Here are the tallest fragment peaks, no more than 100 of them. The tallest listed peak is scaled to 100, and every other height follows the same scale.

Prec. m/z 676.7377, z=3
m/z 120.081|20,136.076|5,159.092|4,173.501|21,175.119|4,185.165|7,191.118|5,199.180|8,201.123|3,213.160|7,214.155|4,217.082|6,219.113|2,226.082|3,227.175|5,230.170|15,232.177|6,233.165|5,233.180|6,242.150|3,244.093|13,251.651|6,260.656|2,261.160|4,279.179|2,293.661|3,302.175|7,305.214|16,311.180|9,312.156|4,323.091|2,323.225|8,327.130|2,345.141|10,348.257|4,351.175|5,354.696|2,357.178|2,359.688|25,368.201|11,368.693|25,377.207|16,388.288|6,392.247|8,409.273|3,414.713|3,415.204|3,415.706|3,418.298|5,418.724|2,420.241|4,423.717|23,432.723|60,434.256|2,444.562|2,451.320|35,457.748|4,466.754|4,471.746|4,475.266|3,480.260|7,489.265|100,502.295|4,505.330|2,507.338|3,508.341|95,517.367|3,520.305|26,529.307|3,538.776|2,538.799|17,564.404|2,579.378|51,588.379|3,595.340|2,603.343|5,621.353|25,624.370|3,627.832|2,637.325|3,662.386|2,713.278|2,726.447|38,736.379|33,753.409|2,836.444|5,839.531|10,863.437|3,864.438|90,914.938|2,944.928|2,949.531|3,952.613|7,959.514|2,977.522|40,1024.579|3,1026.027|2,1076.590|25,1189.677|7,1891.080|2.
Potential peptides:
- [TMTpro]-SQTDQLVLIFAGK[TMTpro], firm
Mods: a TMTpro tag on the N-terminus and a TMTpro tag on K13; Formula: C80[13C]14H156N18[15N]4O26; Error: +0.0 ppm; Bonds covered: 12 of 12; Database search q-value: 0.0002; Species: Rattus norvegicus
Assignments: immonium F 120.081 | internal LV-CO 185.165 | internal FA-CO 191.118 | internal LI-CO 199.180 | internal LV 213.160 | internal QL-CO 214.155 | internal TD 217.082 | internal FA 219.113 | internal LI 227.175 | internal IF-CO 233.165 | internal QL 242.150 | internal DQ 244.093 | internal IF 261.160 | intact tag 305.214 | internal QTD-H2O 327.130 | internal QTD 345.141 | internal DQL 357.178 | b1+ 392.247 | y1+ 451.320 | b2-H2O+ 502.295 | y2+ 508.341 | b2+ 520.305 | y3+ 579.378 | b3-H2O+ 603.343 | b3+ 621.353 | y4+ 726.447 | b4+ 736.379 | a5+ 836.444 | y5+ 839.531 | b5+ 864.438 | a6+ 949.531 | y6+ 952.613 | b6-H2O+ 959.514 | b6+ 977.522 | b7+ 1076.590 | b8+ 1189.677

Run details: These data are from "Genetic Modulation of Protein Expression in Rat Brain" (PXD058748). Biological source: Rattus norvegicus. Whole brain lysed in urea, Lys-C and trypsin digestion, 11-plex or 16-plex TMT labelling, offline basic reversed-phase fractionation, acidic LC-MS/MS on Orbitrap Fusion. Experimental condition: material: whole brain. Digestion of the proteins employed trypsin. Mass spectrometer Orbitrap Fusion, fragmentation HCD.